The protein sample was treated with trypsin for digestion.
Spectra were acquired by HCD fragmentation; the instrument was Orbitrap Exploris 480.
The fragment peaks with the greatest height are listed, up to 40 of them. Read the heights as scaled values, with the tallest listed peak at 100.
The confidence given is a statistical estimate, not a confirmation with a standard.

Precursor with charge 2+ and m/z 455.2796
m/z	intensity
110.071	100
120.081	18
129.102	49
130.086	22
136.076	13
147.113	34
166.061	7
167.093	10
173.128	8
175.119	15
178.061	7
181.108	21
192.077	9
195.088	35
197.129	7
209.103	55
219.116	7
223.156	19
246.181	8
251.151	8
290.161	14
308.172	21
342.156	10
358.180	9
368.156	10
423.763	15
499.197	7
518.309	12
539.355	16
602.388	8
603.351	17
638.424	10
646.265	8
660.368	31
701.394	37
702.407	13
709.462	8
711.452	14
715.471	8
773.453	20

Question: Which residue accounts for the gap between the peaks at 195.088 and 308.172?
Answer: Gap: 113.084 | Match: leucine or isoleucine (L/I) | Residue mass: 113.084

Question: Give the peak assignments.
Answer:
y1 +K 147.113
y2 +V 246.181
y6 602.388
y7 +I 715.471
b2 +GH 195.088
b3 +I 308.172
y1-H2O 129.102
y1-NH3 130.086
b3-H2O 290.161
a2 167.093
Imm-H 110.071

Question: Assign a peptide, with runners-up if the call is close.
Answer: GHIALATVK
ID confidence: almost certain